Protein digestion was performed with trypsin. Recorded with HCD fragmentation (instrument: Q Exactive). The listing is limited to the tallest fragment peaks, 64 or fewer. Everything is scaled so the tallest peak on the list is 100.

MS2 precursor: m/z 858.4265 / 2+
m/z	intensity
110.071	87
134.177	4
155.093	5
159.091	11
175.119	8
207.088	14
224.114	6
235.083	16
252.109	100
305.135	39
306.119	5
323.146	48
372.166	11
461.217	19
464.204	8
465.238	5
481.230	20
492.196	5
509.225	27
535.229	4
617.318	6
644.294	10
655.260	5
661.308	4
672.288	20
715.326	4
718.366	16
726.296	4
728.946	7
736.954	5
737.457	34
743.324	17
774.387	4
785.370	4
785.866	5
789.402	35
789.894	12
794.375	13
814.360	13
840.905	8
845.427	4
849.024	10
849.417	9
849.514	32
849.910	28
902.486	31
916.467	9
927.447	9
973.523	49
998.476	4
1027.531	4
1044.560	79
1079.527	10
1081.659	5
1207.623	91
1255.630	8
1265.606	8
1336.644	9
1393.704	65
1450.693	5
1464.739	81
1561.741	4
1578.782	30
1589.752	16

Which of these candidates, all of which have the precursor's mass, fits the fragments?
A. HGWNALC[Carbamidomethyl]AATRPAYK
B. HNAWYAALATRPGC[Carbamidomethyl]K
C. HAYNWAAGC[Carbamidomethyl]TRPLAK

Answer: B
In terms of matched b and y ions, the counts are 3 for A, 22 for B and 10 for C.

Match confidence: firm
Ions assigned:
- imm H, 110.071
- imm W, 159.091
- a(2), 224.114
- b(2)-17, 235.083
- b(2), 252.109
- b(3)-18, 305.135
- b(3)-17, 306.119
- b(3), 323.146
- int(NAW), 372.166
- y(4), 461.217
- a(4), 481.230
- b(4)-17, 492.196
- b(4), 509.225
- int(NAWY), 535.229
- y(5), 617.318
- a(5), 644.294
- b(5)-17, 655.260
- b(5), 672.288
- a(6), 715.326
- y(6), 718.366
- b(6)-17, 726.296
- b(6), 743.324
- b(14)^2, 785.370
- b(14)^2 isotope, 785.866
- y(7), 789.402
- y(14)^2, 789.894
- b(7), 814.360
- precursor-18^2, 849.417
- precursor-17^2, 849.910
- y(8), 902.486
- b(8), 927.447
- y(9), 973.523
- b(9), 998.476
- y(10)-17, 1027.531
- y(10), 1044.560
- y(11), 1207.623
- b(11), 1255.630
- y(12), 1393.704
- y(13), 1464.739
- y(14), 1578.782